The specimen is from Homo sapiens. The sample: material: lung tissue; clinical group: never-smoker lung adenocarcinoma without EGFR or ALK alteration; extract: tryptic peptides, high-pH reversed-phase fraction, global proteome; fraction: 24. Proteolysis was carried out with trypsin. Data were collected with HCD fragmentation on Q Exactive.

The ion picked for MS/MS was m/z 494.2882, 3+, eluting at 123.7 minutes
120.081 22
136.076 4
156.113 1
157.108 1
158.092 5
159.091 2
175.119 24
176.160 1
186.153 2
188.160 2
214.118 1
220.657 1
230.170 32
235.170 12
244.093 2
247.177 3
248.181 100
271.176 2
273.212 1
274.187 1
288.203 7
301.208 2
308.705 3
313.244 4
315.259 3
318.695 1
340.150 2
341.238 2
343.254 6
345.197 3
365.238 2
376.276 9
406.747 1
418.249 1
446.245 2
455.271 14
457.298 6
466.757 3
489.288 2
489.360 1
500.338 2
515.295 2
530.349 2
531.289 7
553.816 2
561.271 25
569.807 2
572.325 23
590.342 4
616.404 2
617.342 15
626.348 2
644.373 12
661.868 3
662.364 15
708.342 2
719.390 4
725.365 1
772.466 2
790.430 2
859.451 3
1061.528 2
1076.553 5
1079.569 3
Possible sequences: {"[+229.1629]-INN[+0.9840]FSADIK[+229.1629]": "likely, 70%", "[+229.1629]-LNDLC[+57.0215]FLK[+229.1629]": "long shot, 10%", "something else": "long shot, 20%"}
Identified fragments for the first candidate: 120.081 [Imm-F], 230.170 [tag ion], 315.259 [a1], 343.254 [b1], 376.276 [y1], 457.298 [b2], 489.360 [y2], 569.807 [y8²⁺], 572.325 [b3], 719.390 [b4], 859.451 [b6-H2O]